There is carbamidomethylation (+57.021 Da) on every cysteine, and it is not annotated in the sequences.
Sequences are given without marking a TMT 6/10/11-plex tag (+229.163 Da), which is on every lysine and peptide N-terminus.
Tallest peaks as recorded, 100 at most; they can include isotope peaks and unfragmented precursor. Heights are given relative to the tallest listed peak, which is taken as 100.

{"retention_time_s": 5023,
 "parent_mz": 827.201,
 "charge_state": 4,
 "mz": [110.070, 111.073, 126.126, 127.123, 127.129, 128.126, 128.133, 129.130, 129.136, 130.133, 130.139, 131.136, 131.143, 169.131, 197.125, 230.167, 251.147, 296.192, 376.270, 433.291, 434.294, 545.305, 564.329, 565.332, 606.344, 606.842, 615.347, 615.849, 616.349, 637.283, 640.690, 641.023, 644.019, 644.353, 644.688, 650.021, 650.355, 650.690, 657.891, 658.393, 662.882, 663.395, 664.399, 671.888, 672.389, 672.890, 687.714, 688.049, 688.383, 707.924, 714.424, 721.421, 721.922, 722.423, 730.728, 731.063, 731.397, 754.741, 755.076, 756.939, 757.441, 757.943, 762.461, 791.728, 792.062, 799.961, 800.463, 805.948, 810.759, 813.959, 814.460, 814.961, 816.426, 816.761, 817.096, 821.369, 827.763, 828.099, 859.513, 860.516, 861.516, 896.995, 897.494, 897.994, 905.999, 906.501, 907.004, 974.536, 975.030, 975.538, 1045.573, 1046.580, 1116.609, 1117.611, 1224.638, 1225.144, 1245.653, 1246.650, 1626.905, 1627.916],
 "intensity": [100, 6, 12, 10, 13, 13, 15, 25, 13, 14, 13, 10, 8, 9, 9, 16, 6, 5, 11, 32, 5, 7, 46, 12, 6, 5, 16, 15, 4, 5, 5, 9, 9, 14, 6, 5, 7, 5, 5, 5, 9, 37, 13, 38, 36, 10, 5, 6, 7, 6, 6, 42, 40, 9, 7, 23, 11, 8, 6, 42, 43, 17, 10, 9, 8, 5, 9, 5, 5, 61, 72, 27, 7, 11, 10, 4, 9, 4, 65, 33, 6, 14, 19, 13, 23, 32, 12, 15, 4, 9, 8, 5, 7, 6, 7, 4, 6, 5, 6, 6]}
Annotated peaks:
y1 376.270
y2 433.291
y3 564.329
y4 663.395
y5 762.461
y6 859.513
y7 974.536
y8 1045.573
y9 1116.609
y10 1245.653
b3 545.305
b9^2 615.347
b10^2 671.888
b11^2 721.421
b12^2 756.939
b13 1626.905
b13^2 813.959
b15^2 905.999
b16^3 650.021
b17^3 687.714
b18^3 730.728
b21^3 816.426
b9-H2O^2 606.344
b10-H2O^2 662.882
b15-H2O^2 896.995
b15-NH3^2 897.494
internal PV-CO 169.131
internal PV 197.125
internal HL 251.147
internal PVV 296.192
immonium H 110.070
tag ion 230.167
reporter ion 126.126
reporter ion 127.123
reporter ion 127.129
reporter ion 128.126
reporter ion 128.133
reporter ion 129.130
reporter ion 129.136
reporter ion 130.133
reporter ion 130.139
reporter ion 131.136
reporter ion 131.143
immonium H iso1 111.073
y2 iso1 434.294
y3 iso1 565.332
b9-H2O^2 iso1 606.842
b9^2 iso1 615.849
b9^2 iso2 616.349
b16^3 iso1 650.355
b16^3 iso2 650.690
y4 iso1 664.399
b10^2 iso1 672.389
b10^2 iso2 672.890
b17^3 iso1 688.049
b17^3 iso2 688.383
b11^2 iso1 721.922
b11^2 iso2 722.423
b12^2 iso1 757.441
b12^2 iso2 757.943
b13^2 iso1 814.460
b13^2 iso2 814.961
b21^3 iso1 816.761
b21^3 iso2 817.096
y6 iso1 860.516
y6 iso2 861.516
b15-NH3^2 iso1 897.994
b15^2 iso1 906.501
b15^2 iso2 907.004
y7 iso1 975.538
y8 iso1 1046.580
y9 iso1 1117.611
y10 iso1 1246.650
b13 iso1 1627.916
Proposed peptides:
1. VTDRNITLSLVANPSHLEAADPVVMGK, probability 99%
Modified residues: only the fixed ones
Formula: C139[13C]8H247N37[15N]2O44S
Theoretical neutral mass: 3304.8219 Da
Bond coverage: 18 of 26
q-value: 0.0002
Protein match: 2-oxoglutarate dehydrogenase complex component E1 (Ogdh, Q60597)
Protein positions: 361-387
Neutral mass: 3304.775 Da

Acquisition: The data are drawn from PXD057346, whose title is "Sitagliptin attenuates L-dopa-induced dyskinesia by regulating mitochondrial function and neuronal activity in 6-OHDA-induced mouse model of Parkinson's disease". Material from Mus musculus was analysed. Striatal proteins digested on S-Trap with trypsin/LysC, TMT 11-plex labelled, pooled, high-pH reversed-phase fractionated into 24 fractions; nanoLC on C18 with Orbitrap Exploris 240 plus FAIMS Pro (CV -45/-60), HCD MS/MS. Digestion protease: trypsin. Fragmentation: HCD; instrument: Orbitrap Exploris 240.